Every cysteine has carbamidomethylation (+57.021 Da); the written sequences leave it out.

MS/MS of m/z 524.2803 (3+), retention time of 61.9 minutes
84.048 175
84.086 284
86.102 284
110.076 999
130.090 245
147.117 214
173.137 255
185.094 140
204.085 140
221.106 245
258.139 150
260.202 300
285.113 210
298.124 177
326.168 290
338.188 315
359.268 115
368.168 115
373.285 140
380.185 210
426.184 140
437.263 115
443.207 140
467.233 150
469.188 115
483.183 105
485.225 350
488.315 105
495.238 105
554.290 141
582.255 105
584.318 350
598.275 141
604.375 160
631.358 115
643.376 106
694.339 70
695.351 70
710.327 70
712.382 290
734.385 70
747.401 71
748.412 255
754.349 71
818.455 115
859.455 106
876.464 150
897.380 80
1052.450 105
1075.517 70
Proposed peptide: SIHM(+15.99)PLQSGSSAVLK
Estimated probability: 99%
Not ruled out: none close
Modifications: oxidation on M4 | Molecular formula: C67H115N19O22S | Theoretical neutral mass: 1569.8185 Da | Precursor mass error: +0.4 ppm | Intensity explained: 29% | Taxon: Helicobacter pylori | Observed mass: 1569.819 Da | Order not fixed by the main ion series: S1-H3, P5-L6, S8-G9, S10-A12
Identified fragments: y1 (147.117), y2 (260.202), y3 (359.268), y6 (604.375), y8 (748.412), y9 (876.464), b3 (338.188), b4 (485.225), b6 (695.351), y1-NH3 (130.090), y7-H2O (643.376), y9-NH3 (859.455), b6-CH4SO (631.358), b12-NH3^2 (598.275)

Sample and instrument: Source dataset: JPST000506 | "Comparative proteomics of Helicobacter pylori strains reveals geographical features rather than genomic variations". Sample conditions: organism: Helicobacter pylori. Digestion: trypsin.